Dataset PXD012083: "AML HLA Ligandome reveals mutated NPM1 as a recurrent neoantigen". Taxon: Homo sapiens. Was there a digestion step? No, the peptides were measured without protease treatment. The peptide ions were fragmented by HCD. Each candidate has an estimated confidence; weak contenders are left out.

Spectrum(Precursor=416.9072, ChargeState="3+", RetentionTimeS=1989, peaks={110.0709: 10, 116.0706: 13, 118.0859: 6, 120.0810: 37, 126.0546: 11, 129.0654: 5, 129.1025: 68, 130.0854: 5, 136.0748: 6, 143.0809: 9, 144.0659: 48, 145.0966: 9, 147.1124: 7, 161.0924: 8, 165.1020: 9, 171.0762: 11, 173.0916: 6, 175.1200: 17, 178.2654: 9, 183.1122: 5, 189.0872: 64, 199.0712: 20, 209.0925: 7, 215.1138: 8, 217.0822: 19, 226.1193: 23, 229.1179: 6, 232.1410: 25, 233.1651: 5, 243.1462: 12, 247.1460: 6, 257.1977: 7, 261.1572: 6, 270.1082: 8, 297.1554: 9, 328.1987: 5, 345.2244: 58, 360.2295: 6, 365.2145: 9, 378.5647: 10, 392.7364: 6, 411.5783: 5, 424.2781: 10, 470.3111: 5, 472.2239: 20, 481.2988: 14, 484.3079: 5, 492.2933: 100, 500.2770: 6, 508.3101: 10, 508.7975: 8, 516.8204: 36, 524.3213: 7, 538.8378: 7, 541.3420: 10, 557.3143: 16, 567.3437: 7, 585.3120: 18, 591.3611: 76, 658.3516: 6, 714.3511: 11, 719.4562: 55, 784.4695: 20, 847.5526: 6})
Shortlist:
- DTANKKVFLGR | confident
Mods: none
Chemical formula: C55H93N17O16
Mass error: +0.9 ppm
Matched intensity: 60%
Cleavages seen: 10 of 10
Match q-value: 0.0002
From protein: Asparagine synthetase [glutamine-hydrolyzing] (ASNS, P08243)
Residues: 127-137
Organism: Homo sapiens
Measured neutral mass: 1247.700 Da
Order not fixed by the main ion series: none
What each peak is:
| m/z | ion |
|---|---|
| 120.0810 | Imm-F |
| 145.0966 | internal TA-CO |
| 173.0916 | internal TA |
| 175.1200 | y1 |
| 189.0872 | a2 |
| 199.0712 | b2-H2O |
| 215.1138 | y2-NH3 |
| 217.0822 | b2 |
| 232.1410 | y2 |
| 243.1462 | internal NK |
| 247.1460 | internal VF |
| 257.1977 | internal KK |
| 270.1082 | b3-H2O |
| 328.1987 | y3-NH3 |
| 345.2244 | y3 |
| 360.2295 | y6++ |
| 378.5647 | y10+++ |
| 424.2781 | y7++ |
| 470.3111 | internal NKKV |
| 481.2988 | y8++ |
| 492.2933 | y4 |
| 508.3101 | y9-NH3++ |
| 516.8204 | y9++ |
| 567.3437 | y10++ |
| 591.3611 | y5 |
| 658.3516 | b6 |
| 719.4562 | y6 |
| 847.5526 | y7 |